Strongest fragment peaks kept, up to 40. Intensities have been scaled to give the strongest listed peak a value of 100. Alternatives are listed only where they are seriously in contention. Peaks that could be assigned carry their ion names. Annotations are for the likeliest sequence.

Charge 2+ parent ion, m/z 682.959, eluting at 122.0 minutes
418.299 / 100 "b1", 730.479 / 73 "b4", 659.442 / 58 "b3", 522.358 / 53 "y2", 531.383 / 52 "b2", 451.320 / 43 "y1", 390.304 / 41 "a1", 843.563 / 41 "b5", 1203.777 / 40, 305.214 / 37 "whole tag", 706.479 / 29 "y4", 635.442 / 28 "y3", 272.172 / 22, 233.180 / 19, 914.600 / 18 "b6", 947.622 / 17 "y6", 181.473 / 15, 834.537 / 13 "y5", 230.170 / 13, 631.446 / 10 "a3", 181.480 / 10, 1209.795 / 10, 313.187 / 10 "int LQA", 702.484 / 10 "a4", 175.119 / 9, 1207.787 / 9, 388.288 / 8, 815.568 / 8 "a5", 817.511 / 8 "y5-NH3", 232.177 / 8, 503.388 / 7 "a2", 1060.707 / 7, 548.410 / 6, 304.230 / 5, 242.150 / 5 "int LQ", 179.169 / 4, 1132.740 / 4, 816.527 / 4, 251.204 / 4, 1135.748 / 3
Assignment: [TMTpro]-LLQAIAK[TMTpro] [near certain, 99%]
Calculated monoisotopic mass: 1363.9048 Da; Matched intensity: 77%; Backbone bonds with an ion: 6 of 6; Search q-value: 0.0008; Neutral mass: 1363.903 Da; Stretches of unproven order: none

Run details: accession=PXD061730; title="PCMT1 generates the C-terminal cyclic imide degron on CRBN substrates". The study covers Homo sapiens and Mus musculus. The sample: run type: fraction series; material: hippocampus; tmt channels: wild type and Crbn knockout mice (4 each); fraction: 14. The protease used was trypsin. Instrument: Orbitrap Eclipse, HCD.